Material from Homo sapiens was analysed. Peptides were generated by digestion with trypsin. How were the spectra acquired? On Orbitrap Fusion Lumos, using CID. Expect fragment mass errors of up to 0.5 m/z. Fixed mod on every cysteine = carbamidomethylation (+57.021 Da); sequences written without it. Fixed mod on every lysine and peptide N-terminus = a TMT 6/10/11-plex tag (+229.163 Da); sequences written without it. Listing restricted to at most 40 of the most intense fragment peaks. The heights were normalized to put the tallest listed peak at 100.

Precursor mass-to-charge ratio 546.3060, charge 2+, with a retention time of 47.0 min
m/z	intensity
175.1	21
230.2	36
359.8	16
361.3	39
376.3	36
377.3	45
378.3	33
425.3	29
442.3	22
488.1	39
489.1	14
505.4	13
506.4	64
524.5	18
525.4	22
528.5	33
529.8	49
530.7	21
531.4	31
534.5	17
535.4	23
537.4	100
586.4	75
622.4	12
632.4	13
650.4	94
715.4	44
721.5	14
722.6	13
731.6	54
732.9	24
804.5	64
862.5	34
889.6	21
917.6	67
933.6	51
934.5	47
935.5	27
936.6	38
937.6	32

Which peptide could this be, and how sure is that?
FEGSPGLR (confident)

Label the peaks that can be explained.
175.1 → y1+
377.3 → b1+
425.3 → y4-NH3+
442.3 → y4+
506.4 → b2+
535.4 → a3+
537.4 → parent-H2O++
586.4 → y6+
622.4 → a4+
632.4 → b4-H2O+
650.4 → b4+
715.4 → y7+
804.5 → b6+
889.6 → a7+
917.6 → b7+

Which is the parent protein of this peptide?
Pre-mRNA cleavage complex 2 protein Pcf11 (PCF11, O94913), residues 848 to 855.